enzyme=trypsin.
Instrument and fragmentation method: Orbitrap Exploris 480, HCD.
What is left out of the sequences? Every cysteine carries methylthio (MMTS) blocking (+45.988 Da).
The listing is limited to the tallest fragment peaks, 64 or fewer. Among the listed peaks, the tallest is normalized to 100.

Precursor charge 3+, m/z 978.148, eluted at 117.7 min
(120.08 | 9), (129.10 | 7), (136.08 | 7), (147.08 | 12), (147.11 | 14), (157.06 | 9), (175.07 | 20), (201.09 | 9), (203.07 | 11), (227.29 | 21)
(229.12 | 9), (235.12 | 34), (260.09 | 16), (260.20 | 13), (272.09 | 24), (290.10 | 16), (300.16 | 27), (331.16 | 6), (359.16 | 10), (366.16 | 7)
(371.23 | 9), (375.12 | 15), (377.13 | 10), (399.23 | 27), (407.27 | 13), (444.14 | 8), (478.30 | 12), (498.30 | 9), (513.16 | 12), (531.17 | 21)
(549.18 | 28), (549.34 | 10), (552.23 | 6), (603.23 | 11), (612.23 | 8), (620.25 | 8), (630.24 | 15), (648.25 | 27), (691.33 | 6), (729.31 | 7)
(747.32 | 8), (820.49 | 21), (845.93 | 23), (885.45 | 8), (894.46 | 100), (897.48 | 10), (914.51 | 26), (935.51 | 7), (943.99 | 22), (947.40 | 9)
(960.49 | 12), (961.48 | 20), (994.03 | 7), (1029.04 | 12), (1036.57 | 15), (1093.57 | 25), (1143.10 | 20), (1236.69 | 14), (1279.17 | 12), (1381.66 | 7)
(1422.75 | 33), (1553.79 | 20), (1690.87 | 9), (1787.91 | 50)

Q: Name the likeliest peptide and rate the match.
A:
#1 SSDSGDVVEAVVPHMGESITDGTLAAFLK, probability 0.99

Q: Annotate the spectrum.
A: 147.11 y_1; 260.20 y_2; 407.27 y_3; 478.30 y_4; 549.34 y_5; 820.49 y_8; 1036.57 y_10; 1236.69 y_12; 1422.75 y_14; 1553.79 y_15; 1690.87 y_16; 845.93 y_16^2; 1787.91 y_17; 894.46 y_17^2; 943.99 y_18^2; 1029.04 y_20^2; 1093.57 y_21^2; 1143.10 y_22^2; 175.07 b_2; 290.10 b_3; 377.13 b_4; 549.18 b_6; 648.25 b_7; 747.32 b_8; 947.40 b_10; 129.10 y_1-18; 885.45 y_17-18^2; 157.06 b_2-18; 272.09 b_3-18; 531.17 b_6-18; 630.24 b_7-18; 729.31 b_8-18; 147.08 a_2; 620.25 a_7; 201.09 int EA; 203.07 int SD; 229.12 int VE; 235.12 int PH; 260.09 int DSG; 300.16 int VEA; 359.16 int SGDV; 366.16 int PHM; 375.12 int DSGD; 399.23 int VVEA; 552.23 int PHMGE; 120.08 F immonium

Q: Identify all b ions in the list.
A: b2, b3, b4, b6, b7, b8 and b10.

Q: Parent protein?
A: Dihydrolipoyllysine-residue succinyltransferase component of 2-oxoglutarate dehydrogenase complex 1, mitochondrial (At5g55070, Q9FLQ4), residues 87 to 115; number of other genes with the same peptide: 4.